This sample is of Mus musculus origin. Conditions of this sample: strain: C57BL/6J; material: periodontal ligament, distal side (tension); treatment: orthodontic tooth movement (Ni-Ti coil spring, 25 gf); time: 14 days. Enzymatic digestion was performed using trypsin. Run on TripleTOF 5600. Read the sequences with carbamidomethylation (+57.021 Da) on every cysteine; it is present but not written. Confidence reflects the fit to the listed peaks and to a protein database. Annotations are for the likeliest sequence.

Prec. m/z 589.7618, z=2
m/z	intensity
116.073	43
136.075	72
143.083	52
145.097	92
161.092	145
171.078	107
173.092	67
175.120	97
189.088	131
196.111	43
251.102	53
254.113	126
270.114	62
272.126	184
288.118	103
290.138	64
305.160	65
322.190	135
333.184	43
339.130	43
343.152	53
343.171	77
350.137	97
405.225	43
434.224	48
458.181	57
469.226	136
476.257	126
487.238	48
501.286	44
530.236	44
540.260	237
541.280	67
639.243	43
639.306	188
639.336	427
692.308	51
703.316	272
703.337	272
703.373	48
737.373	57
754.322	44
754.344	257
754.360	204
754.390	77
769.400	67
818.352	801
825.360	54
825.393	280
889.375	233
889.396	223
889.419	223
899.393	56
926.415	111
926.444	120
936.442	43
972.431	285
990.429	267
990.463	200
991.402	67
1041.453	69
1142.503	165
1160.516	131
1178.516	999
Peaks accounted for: 136.075 [imm Y] | 161.092 [a_2] | 171.078 [b_2-H2O] | 175.120 [y_1] | 189.088 [b_2] | 272.126 [b_3-H2O] | 288.118 [int. TAD] | 290.138 [b_3] | 305.160 [y_2-NH3] | 322.190 [y_2] | 350.137 [int. ADY] | 405.225 [y_3-CH4SO] | 458.181 [b_5-H2O] | 469.226 [y_3] | 530.236 [y_9-H2O(2+)] | 540.260 [y_4] | 703.316 [y_5] | 754.360 [y_6-CH4SO] | 818.352 [y_6] | 825.393 [y_7-CH4SO] | 889.396 [y_7] | 926.444 [y_8-CH4SO] | 972.431 [y_8-H2O] | 990.429 [y_8] | 1178.516 [prec]
Rank 1: TSTADYAM(+15.99)FR
Assignment confidence: 99%
Modifications: oxidation on M8
Chemical formula: C50H75N13O18S
Mass error: +1.4 ppm
Explained intensity: 57%
Bonds covered: 8 of 9
From protein: Fibrinogen gamma chain (Fgg, Q8VCM7)
Residues: 282-291
Taxon: Mus musculus
Observed mass: 1177.509 Da